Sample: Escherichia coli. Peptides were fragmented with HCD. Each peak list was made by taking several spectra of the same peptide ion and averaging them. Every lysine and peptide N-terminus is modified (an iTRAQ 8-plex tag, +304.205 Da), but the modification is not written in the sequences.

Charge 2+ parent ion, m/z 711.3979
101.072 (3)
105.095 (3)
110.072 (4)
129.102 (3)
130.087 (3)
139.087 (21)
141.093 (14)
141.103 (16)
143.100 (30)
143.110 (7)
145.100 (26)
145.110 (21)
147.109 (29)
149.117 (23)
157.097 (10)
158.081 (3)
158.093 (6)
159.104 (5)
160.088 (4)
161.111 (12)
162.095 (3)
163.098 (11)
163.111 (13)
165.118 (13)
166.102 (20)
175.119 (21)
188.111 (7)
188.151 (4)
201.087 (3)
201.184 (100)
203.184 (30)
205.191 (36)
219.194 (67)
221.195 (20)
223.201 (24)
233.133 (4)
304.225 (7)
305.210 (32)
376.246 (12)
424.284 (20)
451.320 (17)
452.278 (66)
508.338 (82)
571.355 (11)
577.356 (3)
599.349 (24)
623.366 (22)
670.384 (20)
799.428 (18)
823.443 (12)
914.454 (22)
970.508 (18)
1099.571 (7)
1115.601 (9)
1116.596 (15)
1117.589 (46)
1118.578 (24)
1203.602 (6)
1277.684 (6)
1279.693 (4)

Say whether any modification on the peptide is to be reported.
Yes. On the peptide: deamidation on N5.

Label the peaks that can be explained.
{"451.320": "y1", "508.338": "y2", "623.366": "y3", "823.443": "y5", "970.508": "y6", "452.278": "b1", "599.349": "b2", "670.384": "b3", "799.428": "b4", "914.454": "b5", "424.284": "a1", "571.355": "a2", "305.210": "whole tag"}

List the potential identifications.
FFAEN[Deamidated]GK (confidence 99%)

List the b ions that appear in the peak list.
b1, b2, b3, b4 and b5.

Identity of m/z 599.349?
Ion b2 is the peak at m/z 599.349: the first 2 residues (FF), charge 1+.